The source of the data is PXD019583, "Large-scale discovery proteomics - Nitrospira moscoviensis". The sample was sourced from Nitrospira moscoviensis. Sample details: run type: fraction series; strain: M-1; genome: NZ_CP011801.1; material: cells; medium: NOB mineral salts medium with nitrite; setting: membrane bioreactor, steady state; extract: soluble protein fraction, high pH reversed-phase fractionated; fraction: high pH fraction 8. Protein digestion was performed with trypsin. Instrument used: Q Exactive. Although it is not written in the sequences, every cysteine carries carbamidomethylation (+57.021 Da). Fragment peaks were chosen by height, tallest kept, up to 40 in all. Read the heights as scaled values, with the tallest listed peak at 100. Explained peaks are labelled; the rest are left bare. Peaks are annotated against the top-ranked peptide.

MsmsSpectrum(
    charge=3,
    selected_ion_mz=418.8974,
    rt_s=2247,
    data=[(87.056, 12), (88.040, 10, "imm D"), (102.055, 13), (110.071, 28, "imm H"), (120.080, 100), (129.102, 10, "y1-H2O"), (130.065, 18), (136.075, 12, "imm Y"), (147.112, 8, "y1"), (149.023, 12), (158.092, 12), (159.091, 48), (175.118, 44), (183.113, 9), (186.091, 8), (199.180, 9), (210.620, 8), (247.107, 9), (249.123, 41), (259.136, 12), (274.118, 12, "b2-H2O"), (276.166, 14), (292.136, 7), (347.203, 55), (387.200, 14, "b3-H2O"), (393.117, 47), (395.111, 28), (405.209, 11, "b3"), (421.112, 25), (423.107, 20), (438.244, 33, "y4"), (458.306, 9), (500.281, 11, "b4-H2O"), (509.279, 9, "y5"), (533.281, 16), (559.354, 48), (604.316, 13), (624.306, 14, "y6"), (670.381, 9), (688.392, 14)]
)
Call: QYIIIDAPGHK [99%]
Mods: none | Formula: C58H91N15O16 | Precursor error: -5.1 ppm | Intensity explained: 20% | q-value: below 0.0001 | Taxon: Nitrospira moscoviensis